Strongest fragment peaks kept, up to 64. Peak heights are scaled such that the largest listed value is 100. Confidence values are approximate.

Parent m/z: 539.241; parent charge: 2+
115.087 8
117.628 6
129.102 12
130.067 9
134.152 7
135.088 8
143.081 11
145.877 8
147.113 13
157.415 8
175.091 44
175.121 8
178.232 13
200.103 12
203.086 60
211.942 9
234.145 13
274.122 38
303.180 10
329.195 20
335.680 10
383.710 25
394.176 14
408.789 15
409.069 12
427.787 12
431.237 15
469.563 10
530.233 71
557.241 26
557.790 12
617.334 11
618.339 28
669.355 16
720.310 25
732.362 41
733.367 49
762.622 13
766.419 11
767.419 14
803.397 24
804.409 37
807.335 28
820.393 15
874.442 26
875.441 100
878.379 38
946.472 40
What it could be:
  QAASYYC[Carbamidomethyl]SK 99%
Modifications: carbamidomethylation on C7
Theoretical neutral mass: 1076.4597 Da
Bond coverage: 7 of 8
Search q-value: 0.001
Peak identities:
* 129.102 = y(1)-H2O
* 147.113 = y(1)
* 200.103 = b(2)
* 234.145 = y(2)
* 394.176 = y(3)
* 530.233 = precursor-H2O++
* 557.241 = y(4)
* 720.310 = y(5)
* 807.335 = y(6)
* 878.379 = y(7)
Looks chimeric with: MAAADSVQQR [z=2] - y(1) 175.121, b(2) 203.086, b(3) 274.122, y(2) 303.180, y(3) 431.237, y(5) 617.334, y(6) 732.362, y(7) 803.397, y(8) 874.442

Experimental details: Protease used: trypsin. Peptides were fragmented with HCD and the spectra were recorded on Orbitrap Fusion Lumos.